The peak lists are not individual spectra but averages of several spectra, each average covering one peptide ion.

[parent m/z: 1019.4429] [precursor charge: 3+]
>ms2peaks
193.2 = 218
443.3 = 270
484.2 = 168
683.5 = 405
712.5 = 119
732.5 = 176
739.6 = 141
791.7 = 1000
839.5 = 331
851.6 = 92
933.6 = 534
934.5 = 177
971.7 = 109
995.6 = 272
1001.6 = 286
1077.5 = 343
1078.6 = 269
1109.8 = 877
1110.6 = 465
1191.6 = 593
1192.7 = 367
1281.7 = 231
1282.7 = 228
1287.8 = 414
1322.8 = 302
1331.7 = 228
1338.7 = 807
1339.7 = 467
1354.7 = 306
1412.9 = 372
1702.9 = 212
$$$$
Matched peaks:
484.2 y5
839.5 y8
995.6 y9
1281.7 y12
1338.7 y13
1702.9 y17
683.5 b6
1077.5 b10
1191.6 b12
1354.7 b13
1109.8 b22²⁺
933.6 y18²⁺ or b8
1078.6 b10+i
1192.7 b12+i
1282.7 y12+i
1339.7 y13+i
Leading candidate: KPQAEESYGSGGYGSGYGGQTRPEESYGSA [probable]
Theoretical neutral mass: 3055.3068 Da
Matched intensity: 59%
Bond coverage: 9 of 29
Residues the ladder does not order: K1-E6, S7-S10, G14-Y17, G19-T21, P23-E25, S26-A30

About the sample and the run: Source species: Zea mays. MS2 fragmentation method: HCD. Fragments were measured at unit resolution, so match them within 0.5 m/z.